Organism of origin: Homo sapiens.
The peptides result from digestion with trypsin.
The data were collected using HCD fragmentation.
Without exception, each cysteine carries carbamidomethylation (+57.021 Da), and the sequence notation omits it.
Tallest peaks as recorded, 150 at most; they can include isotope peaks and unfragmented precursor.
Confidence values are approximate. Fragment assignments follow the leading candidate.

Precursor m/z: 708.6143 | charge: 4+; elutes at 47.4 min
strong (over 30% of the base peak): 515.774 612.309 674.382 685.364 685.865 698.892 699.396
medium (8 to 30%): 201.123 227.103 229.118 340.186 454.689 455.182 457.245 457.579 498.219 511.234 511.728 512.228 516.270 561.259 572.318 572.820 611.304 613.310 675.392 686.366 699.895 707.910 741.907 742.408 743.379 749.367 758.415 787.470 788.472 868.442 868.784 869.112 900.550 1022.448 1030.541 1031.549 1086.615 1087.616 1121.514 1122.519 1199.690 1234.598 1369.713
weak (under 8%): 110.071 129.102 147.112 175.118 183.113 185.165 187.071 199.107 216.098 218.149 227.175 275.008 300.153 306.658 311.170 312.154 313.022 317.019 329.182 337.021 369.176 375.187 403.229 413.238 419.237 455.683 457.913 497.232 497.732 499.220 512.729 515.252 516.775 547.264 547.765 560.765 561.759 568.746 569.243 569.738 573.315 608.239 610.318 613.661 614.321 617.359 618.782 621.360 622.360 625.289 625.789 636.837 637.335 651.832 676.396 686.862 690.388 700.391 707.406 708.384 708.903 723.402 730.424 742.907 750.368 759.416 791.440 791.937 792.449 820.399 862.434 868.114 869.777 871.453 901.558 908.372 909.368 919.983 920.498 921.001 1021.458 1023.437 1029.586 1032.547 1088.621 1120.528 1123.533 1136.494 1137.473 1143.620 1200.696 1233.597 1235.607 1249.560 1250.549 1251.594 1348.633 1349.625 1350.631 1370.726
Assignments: 685.364 y12++, 685.865 y12++ iso1, 612.309 y5+, 515.774 y9++, 1030.541 y9+, 457.245 y12+++, 686.366 y12++ iso2, 572.318 y10++, 457.579 y12+++ iso1, 1031.549 y9+ iso1, 340.186 int IPE, 613.310 y5+ iso1, 742.408 y13++ iso1, 749.367 y6+, 741.907 y13++, 572.820 y10++ iso1, 868.442 y23+++ iso1, 229.118 b2+, 868.784 y23+++ iso2, 201.123 a2+, 869.112 y23+++ iso3, 1369.713 y12+, 820.399 y7+, 621.360 int PELPLA, 625.289 b11++, 457.913 y12+++ iso2, 625.789 b11++ iso1, 1349.625 b12+ iso1, 1370.726 y12+ iso1, 569.243 b10++ iso1, 750.368 y6+ iso1, 686.862 y12++ iso3, 1136.494 b10+, 515.252 y4+, 413.238 int AELV, 306.658 y5++, 568.746 b10++, 1350.631 b12+ iso2, 175.118 y1+, 791.440 y14++, 742.907 y13++ iso2, 868.114 y23+++, 110.071 imm. H, 1348.633 b12+, 375.187 y6++, 1032.547 y9+ iso2, 637.335 y11++ iso1, 791.937 y14++ iso1, 636.837 y11++, 1249.560 b11+, 1143.620 y10+, 419.237 int PLAH, 622.360 int PELPLA iso1
Peptide call: LDPEENHTAELVIPELPLAHPPNER selected as M+1
Confidence: good
Alternatives: n/a
Modifications: none
Theoretical neutral mass: 2829.4297 Da
Intensity explained: 48%
Bonds covered: 13 of 24
Protein: Programmed cell death 1 ligand 1 (CD274, Q9NZQ7)
Taxon: Homo sapiens
Order not shown by the fragments: L1-D2, P3-E10, P17-L18, P22-E24